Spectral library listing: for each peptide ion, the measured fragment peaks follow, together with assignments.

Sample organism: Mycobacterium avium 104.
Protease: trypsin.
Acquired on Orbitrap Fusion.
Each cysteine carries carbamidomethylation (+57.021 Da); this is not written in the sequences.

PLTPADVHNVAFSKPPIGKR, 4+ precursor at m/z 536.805
add_peak(110.0717, 12) (imm H)
add_peak(120.0813, 11) (imm F)
add_peak(129.1028, 45)
add_peak(136.0762, 3)
add_peak(141.1028, 5)
add_peak(142.1231, 2)
add_peak(149.0454, 7)
add_peak(153.1028, 2)
add_peak(167.0560, 24)
add_peak(168.0555, 4)
add_peak(169.0977, 4)
add_peak(169.1340, 2)
add_peak(171.1134, 5)
add_peak(173.1291, 8)
add_peak(175.1196, 16) (y1)
add_peak(181.0978, 3)
add_peak(183.1498, 57) (a2)
add_peak(186.1244, 7)
add_peak(187.1448, 5)
add_peak(197.1292, 2)
add_peak(198.1244, 5)
add_peak(199.1084, 3)
add_peak(201.1239, 4)
add_peak(211.1448, 29) (b2)
add_peak(214.1192, 5)
add_peak(215.1397, 6)
add_peak(216.1350, 15)
add_peak(223.0643, 8)
add_peak(225.0436, 2)
add_peak(237.1355, 5)
add_peak(239.0957, 11)
add_peak(240.0953, 3)
add_peak(252.1099, 6)
add_peak(254.1505, 3)
add_peak(266.1871, 2)
add_peak(268.1664, 4) (internal-PIG)
add_peak(281.0526, 2)
add_peak(283.0318, 2)
add_peak(284.1249, 12) (internal-PAD)
add_peak(285.0105, 5)
add_peak(285.1566, 3) (internal-NVA)
add_peak(285.6907, 16) (y5++)
add_peak(294.1825, 2) (b3-H2O)
add_peak(299.0626, 100)
add_peak(300.0619, 46)
add_peak(301.0595, 2)
add_peak(312.1928, 13) (b3)
add_peak(317.6519, 5)
add_peak(325.2247, 2)
add_peak(334.2172, 37) (y6++)
add_peak(344.9774, 8)
add_peak(351.1786, 6) (internal-VHN)
add_peak(353.1883, 2)
add_peak(355.0710, 13)
add_peak(355.1987, 3)
add_peak(359.0295, 10)
add_peak(359.1700, 2)
add_peak(360.2366, 7) (y3)
add_peak(367.1862, 3)
add_peak(368.1757, 3)
add_peak(383.1936, 2) (internal-PADV)
add_peak(385.1733, 3) (internal-TPAD)
add_peak(415.0378, 17)
add_peak(416.0381, 23)
add_peak(417.7098, 2)
add_peak(422.2160, 2) (internal-HNVA)
add_peak(423.7180, 2)
add_peak(450.2474, 3) (internal-VHNV)
add_peak(464.2393, 3) (b9-H2O++)
add_peak(466.2059, 2) (internal-DVHN)
add_peak(473.3217, 7) (y4)
add_peak(479.2796, 2)
add_peak(493.3143, 4) (internal-PPIGK)
add_peak(504.1096, 7)
add_peak(520.2530, 3) (internal-PADVH)
add_peak(553.3466, 2) (y5-NH3)
add_peak(570.3741, 34) (y5)
add_peak(603.2900, 2)
add_peak(607.3944, 2)
add_peak(612.0114, 5)
add_peak(634.2966, 4) (internal-PADVHN)
add_peak(650.3992, 2) (y6-NH3)
add_peak(657.3897, 2) (y12++)
add_peak(667.4271, 43) (y6)
add_peak(726.4218, 2)
add_peak(733.3649, 4)
add_peak(735.3450, 2)
add_peak(775.9537, 3)
add_peak(795.5227, 2) (y7)
add_peak(805.4049, 2)
add_peak(833.4673, 2)
add_peak(868.9877, 3)
add_peak(882.5533, 4) (y8)
add_peak(883.5585, 4)
add_peak(917.5118, 2)
add_peak(952.4736, 2)
add_peak(957.5496, 2)
add_peak(1030.6232, 2)
add_peak(1100.6608, 2) (y10)
add_peak(1101.6620, 3)
Confidence in the match: 99%